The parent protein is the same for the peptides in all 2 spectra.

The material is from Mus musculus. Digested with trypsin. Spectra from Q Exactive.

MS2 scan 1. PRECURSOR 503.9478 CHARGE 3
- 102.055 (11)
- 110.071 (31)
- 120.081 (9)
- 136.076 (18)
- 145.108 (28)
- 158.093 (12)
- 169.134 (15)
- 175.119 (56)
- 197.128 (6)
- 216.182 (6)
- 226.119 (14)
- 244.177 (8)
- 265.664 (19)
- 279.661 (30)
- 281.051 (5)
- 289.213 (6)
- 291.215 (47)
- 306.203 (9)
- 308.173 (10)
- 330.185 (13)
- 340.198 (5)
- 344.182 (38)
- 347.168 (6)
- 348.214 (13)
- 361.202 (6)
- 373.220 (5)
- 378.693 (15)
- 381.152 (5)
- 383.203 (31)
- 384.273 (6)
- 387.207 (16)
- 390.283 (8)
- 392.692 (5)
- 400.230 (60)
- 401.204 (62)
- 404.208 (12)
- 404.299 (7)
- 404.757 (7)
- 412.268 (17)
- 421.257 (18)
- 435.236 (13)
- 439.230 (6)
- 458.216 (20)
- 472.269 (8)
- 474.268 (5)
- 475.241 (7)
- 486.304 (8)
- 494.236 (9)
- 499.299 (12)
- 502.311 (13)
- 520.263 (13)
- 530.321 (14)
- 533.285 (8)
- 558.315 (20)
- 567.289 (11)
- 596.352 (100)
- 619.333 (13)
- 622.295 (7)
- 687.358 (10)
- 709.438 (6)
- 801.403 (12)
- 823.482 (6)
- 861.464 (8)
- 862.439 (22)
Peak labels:
imm. E: 102.06
imm. H: 110.07
imm. Y: 136.08
intact tag: 145.11
y1-17: 158.09
int(PV-28): 169.13
y1: 175.12
int(PV): 197.13
int(PQ): 226.12
b3^2: 279.66
b1: 308.17
b4^2: 344.18
int(HEN): 381.15
y3-17: 383.20
b5-17^2: 392.69
y3: 400.23
b5^2: 401.20
b2: 421.26
int(LHEN): 494.24
y4: 499.30
a3: 530.32
b3: 558.32
y5: 596.35
b4: 687.36
y6: 709.44
b5: 801.40
y7: 823.48
Plausible peptides:
* (itraq4)-YLHENLPVPQR (0.99)

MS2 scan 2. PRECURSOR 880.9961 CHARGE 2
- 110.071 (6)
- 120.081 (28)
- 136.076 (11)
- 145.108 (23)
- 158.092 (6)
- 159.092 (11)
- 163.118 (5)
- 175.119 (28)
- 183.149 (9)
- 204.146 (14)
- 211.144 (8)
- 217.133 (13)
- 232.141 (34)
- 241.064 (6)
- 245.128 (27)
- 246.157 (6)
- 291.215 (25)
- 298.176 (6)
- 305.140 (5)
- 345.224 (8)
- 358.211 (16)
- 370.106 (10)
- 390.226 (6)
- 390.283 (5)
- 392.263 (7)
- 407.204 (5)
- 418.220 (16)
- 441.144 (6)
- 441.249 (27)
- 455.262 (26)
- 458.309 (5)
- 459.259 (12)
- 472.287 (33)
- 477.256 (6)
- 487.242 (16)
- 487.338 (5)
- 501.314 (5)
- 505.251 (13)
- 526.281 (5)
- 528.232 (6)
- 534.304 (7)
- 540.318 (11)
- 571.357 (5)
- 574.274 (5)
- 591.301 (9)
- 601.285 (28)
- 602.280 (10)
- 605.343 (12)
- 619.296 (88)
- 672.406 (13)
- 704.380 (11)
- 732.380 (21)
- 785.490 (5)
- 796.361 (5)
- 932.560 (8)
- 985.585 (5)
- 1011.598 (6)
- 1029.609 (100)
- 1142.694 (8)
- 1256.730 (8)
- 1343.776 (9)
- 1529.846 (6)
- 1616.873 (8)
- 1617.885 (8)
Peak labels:
imm. F: 120.08
intact tag: 145.11
y1-17: 158.09
imm. W: 159.09
y1: 175.12
int(IP-28): 183.15
a1: 204.15
int(IP): 211.14
b1: 232.14
y2-17: 245.13
int(TVP): 298.18
y3-17: 358.21
a2: 390.23
b2: 418.22
y4-17: 455.26
int(PFIT): 459.26
y4: 472.29
a3: 477.26
b3-18: 487.24
b3: 505.25
y5: 571.36
a4: 591.30
b4-18: 601.29
b4: 619.30
y6: 672.41
a5: 704.38
b5: 732.38
y7: 785.49
y8: 932.56
y9-18: 1011.60
y9: 1029.61
y10: 1142.69
y11: 1256.73
y12: 1343.78
y13: 1529.85
Plausible peptides:
* (itraq4)-SWSNIPFITVPLSR (0.99)

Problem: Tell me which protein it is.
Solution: Delta-1-pyrroline-5-carboxylate synthase (Aldh18a1, Q9Z110).

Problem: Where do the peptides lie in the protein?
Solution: SWSNIPFITVPLSR (42-55), YLHENLPVPQR (782-792).

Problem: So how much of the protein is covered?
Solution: 25 of 795 residues, which is 3%.